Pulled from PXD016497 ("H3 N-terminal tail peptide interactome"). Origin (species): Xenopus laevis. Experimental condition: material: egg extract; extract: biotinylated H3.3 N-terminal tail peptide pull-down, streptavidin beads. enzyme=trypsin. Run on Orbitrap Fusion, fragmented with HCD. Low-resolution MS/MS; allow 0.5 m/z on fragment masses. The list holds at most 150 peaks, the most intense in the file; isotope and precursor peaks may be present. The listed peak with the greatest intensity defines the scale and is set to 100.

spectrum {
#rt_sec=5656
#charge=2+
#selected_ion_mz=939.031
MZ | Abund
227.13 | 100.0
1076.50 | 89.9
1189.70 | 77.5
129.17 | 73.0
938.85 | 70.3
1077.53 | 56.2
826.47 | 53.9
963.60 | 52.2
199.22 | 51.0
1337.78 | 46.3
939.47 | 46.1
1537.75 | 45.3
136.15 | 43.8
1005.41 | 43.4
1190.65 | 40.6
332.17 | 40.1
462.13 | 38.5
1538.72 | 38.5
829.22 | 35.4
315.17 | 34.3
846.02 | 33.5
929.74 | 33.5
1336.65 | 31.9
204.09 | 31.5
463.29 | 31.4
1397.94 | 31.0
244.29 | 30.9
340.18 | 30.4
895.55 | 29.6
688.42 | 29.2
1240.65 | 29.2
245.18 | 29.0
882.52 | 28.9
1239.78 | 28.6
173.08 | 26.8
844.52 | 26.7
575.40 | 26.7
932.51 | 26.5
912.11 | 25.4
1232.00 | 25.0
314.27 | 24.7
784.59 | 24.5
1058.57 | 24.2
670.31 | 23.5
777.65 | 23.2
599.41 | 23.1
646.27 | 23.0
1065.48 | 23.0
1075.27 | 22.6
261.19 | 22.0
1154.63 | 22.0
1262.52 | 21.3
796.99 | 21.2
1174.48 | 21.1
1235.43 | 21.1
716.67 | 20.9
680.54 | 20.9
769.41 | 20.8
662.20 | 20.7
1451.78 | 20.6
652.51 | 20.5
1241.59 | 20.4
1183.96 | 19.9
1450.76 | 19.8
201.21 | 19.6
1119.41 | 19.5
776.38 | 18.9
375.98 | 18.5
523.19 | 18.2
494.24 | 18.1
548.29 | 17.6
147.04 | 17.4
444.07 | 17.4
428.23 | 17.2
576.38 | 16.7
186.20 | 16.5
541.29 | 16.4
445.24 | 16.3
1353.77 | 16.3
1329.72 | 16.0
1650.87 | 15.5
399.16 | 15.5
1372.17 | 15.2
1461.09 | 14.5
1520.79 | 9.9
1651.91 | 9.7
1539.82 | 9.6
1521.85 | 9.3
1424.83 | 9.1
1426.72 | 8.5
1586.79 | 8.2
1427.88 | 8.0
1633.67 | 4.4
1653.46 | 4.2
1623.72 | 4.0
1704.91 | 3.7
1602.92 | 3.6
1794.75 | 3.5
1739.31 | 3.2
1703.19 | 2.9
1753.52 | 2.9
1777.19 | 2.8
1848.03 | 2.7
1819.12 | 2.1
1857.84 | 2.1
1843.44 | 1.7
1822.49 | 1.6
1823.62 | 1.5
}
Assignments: 147.04 [y1 +K] | 204.09 [y2 +G] | 332.17 [y3 +K] | 776.38 [y7] | 1005.41 [y9 +QT] | 1076.50 [y10 +A] | 1189.70 [y11 +L] | 1336.65 [y12 +F] | 1450.76 [y13 +N] | 1537.75 [y14 +S] | 769.41 [y14++] | 1650.87 [y15 +L] | 882.52 [y16++ +L] | 227.13 [b2 +IL] | 340.18 [b3 +L] | 541.29 [b5 +SN] | 688.42 [b6 +F] | 314.27 [y3-H2O] | 1633.67 [y15-NH3] | 523.19 [b5-H2O] | 670.31 [b6-H2O] | 199.22 [a2] | 399.16 [a4] | 844.52 [a8] | 929.74 [precursor-H2O++] | 1077.53 [y10 13C] | 1190.65 [y11 13C] | 1451.78 [y13 13C] | 1538.72 [y14 13C] | 1651.91 [y15 13C]
Match: ILLSNFLAQTEALMKGK, secure, 99%
Modifications: none; Chemical formula: C85H145N21O24S; Matched intensity: 39%; Observed mass: 1876.047 Da